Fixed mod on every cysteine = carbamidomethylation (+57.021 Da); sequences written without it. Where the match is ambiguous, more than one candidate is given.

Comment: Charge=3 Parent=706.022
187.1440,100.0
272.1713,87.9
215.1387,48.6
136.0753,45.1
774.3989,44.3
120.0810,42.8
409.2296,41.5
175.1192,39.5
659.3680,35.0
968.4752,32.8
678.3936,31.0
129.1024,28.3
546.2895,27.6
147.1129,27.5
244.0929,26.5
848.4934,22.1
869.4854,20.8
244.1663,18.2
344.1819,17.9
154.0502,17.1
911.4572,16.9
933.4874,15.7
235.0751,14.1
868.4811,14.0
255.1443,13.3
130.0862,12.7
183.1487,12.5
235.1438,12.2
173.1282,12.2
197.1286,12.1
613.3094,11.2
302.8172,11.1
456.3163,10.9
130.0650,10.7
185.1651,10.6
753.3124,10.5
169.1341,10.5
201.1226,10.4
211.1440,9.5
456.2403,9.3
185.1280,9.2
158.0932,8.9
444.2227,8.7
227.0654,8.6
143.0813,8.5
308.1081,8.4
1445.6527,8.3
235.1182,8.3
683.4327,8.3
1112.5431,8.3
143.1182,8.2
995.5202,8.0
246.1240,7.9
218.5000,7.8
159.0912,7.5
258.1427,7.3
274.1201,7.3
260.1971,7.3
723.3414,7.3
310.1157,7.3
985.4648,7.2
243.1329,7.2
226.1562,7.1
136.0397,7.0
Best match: TIELTLSGLNCGHCINSVK (tentative)
Measured neutral mass: 2115.044 Da
Peak annotations: 187.14 (a2), 215.14 (b2), 129.10 (y1-H2O), 147.11 (y1), 344.18 (b3), 130.09 (y1-NH3), 197.13 (b2-H2O), 1445.65 (y13), 258.14 (int. LSG), 723.34 (y13++), 985.46 (b18++)

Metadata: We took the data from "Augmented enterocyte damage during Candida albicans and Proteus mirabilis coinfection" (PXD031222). Species in the dataset: Candida albicans and Proteus mirabilis HI4320. The sample: strain: HI4320; medium: KBM cell culture medium; treatment: none (unconditioned medium); time: 5 h. Proteins were subjected to digestion with trypsin. These spectra were measured on Q Exactive HF.